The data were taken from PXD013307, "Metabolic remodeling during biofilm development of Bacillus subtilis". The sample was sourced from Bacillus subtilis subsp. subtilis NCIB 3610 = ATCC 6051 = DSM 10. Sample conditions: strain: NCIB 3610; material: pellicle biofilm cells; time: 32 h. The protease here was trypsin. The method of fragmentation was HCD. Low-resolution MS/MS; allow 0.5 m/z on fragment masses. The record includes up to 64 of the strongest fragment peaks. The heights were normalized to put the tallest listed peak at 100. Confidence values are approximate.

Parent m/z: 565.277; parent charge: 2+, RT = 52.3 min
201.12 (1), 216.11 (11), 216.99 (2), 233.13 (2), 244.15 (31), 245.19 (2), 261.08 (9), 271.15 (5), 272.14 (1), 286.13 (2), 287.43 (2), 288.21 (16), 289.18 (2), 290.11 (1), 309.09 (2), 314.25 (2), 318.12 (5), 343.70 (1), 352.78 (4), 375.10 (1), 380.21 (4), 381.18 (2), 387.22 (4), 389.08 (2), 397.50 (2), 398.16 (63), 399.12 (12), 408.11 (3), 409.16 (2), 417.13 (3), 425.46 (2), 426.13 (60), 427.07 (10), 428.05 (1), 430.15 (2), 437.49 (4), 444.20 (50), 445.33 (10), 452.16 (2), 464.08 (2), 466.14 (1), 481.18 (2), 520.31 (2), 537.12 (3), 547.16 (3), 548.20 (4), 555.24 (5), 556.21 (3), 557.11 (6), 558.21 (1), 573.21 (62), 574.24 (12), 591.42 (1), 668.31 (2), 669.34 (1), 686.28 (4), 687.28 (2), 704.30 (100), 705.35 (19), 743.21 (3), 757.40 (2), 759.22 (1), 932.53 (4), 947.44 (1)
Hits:
1. (-17.03)-QAGWMEGVIR 99%
Molecular formula: C50H76N14O14S
Theoretical neutral mass: 1128.5386 Da
Intensity explained: 74%
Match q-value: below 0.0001
Order not shown by the fragments: Q1-W4, I9-R10
Identified fragments: {"y2-NH3": 271.15, "y2": 288.21, "y6^2": 352.78, "y3": 387.22, "a4": 398.16, "b4-H2O": 408.11, "b4": 426.13, "b4+i": 427.07, "y4": 444.20, "y4+i": 445.33, "y5-H2O": 555.24, "b5": 557.11, "b5+i": 558.21, "y5": 573.21, "y5+i": 574.24, "y6": 704.30, "y6+i": 705.35, "b7": 743.21}